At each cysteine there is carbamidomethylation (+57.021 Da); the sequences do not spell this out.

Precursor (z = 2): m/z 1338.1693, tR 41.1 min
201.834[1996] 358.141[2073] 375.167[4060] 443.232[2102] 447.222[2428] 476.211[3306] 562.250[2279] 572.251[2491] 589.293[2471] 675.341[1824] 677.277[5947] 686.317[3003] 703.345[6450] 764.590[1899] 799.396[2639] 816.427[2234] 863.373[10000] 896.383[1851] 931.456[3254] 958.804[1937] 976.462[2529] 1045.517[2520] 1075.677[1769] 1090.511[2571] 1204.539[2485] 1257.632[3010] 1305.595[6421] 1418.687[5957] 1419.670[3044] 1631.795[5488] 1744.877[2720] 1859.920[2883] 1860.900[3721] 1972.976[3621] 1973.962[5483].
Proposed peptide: NPYTNILDINVITNNISVDDNADK (prob. 99%)
PTMs: none
Formula: C114H183N31O43
Calculated monoisotopic mass: 2674.3086 Da
Error: +5.8 ppm
Matched intensity: 72%
Backbone bonds with an ion: 15 of 23
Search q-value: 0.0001
Order not shown by the fragments: N1-Y3, N5-I6, N10-V11, S17-V18, N21-K24
Fragment ions: b(3)-NH3 (358.141), b(3) (375.167), y(4) (447.222), b(4) (476.211), y(5) (562.250), b(5)-H2O (572.251), y(6) (677.277), b(6)-NH3 (686.317), b(6) (703.345), b(7)-NH3 (799.396), b(7) (816.427), y(8) (863.373), b(8) (931.456), y(9) (976.462), y(10) (1090.511), y(11) (1204.539), y(12) (1305.595), y(13) (1418.687), y(15) (1631.795), y(16) (1744.877), y(17) (1859.920), y(18) (1972.976)

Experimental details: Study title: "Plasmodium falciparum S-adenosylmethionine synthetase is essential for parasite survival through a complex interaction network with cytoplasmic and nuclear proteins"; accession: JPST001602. Conditions of this sample: organism: Plasmodium falciparum; strain: NF54; extract: streptavidin pull-down of biotinylated proteins; method: nanoLC-MS/MS Orbitrap Exploris 480 DDA positive mode. Peptides were produced with trypsin as the protease. Frag. method: HCD.